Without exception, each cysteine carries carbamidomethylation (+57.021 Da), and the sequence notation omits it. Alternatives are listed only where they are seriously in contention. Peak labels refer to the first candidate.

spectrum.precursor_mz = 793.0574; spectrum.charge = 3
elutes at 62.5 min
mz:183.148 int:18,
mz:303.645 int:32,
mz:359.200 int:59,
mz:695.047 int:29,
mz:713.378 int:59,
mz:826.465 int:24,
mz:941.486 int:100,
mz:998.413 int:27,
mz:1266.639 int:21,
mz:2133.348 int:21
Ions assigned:
ion	m/z
y3	359.20
y8	998.41
b7	713.38
b8	826.47
b9	941.49
b12	1266.64
Call: KGGEVELIDPLDIDYM(+15.99)DVSPR - 90%
Modifications: oxidation on M16 | Theoretical neutral mass: 2376.1519 Da | Precursor mass error: -0.6 ppm | Intensity explained: 74% | Bonds covered: 6 of 20 | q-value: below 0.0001 | Species: Amycolatopsis mediterranei | Precursor neutral mass: 2376.150 Da

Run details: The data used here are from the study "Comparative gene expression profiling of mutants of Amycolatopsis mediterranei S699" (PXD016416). This one is from Amycolatopsis mediterranei S699. Recorded for this sample: material: cells. Proteins were digested with trypsin. Spectrometer: Q Exactive.